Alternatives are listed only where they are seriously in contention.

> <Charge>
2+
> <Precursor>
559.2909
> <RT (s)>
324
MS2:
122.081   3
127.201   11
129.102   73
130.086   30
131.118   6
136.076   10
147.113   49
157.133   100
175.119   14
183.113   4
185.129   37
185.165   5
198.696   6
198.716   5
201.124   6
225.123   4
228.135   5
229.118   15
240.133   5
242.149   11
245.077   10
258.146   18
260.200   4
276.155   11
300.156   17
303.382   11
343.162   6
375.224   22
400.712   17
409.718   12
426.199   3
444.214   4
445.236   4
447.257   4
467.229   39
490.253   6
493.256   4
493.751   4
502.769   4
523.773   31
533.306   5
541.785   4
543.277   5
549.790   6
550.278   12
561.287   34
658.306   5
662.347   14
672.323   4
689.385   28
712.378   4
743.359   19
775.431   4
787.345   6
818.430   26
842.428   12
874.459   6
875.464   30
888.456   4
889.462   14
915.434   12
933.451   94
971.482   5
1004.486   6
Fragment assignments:
mz,ion
147.113,y1 +K
276.155,y2 +E
375.224,y3 +V
490.253,y4 +D
561.287,y5 +A
689.385,y6 +K
818.430,y7 +E
409.718,y7^2
933.451,y8 +D
467.229,y8^2
523.773,y9^2 +L
185.129,b2 +AL
300.156,b3 +D
743.359,b7
842.428,b8 +V
129.102,y1-H2O
130.086,y1-NH3
258.146,y2-H2O
543.277,y5-H2O
400.712,y7-H2O^2
915.434,y8-H2O
157.133,a2
201.124,int LD-CO
229.118,int LD
245.077,int DE
Match: ALDEKADVEK
ID confidence: high
PTMs: none
Elemental formula: C47H80N12O19
Calculated monoisotopic mass: 1116.5663 Da
Matched intensity: 73%
Bond coverage: 9 of 9
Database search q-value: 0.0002
Order not shown by the fragments: none

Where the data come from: Cleavage enzyme: trypsin. The peptide ions were fragmented by HCD.